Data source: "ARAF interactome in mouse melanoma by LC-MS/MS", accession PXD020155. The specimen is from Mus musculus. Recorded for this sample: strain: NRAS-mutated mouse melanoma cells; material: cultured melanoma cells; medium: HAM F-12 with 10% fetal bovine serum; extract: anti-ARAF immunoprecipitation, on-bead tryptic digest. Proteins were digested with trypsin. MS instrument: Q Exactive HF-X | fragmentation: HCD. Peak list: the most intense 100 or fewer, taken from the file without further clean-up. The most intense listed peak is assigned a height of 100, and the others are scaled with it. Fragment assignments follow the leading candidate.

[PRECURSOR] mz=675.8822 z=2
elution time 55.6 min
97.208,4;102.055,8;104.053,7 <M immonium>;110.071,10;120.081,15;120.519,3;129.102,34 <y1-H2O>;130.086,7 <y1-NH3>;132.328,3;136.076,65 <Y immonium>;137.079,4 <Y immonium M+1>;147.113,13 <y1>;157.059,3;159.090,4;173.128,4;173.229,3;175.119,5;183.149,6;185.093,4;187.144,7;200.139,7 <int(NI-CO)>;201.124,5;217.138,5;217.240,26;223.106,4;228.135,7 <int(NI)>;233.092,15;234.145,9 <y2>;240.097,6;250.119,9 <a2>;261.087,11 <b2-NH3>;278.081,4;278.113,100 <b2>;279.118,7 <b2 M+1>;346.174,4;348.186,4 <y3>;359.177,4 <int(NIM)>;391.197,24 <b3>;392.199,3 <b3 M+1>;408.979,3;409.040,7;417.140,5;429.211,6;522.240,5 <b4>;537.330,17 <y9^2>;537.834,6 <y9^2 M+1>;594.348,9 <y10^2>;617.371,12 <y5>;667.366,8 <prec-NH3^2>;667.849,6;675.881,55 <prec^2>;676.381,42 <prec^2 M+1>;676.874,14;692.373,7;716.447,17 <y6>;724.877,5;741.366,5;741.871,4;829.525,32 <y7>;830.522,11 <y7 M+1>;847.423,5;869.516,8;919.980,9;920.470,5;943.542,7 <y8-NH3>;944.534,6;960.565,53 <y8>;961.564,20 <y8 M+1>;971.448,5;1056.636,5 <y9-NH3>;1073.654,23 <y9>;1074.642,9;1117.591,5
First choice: YNIMLVRLNSK
Confidence: 0.99
Modifications: none | Formula: C60H103N17O16S | Calculated mass: 1349.7489 Da | Precursor error: +0.7 ppm | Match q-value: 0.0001 | Residues the ladder does not order: R7-L8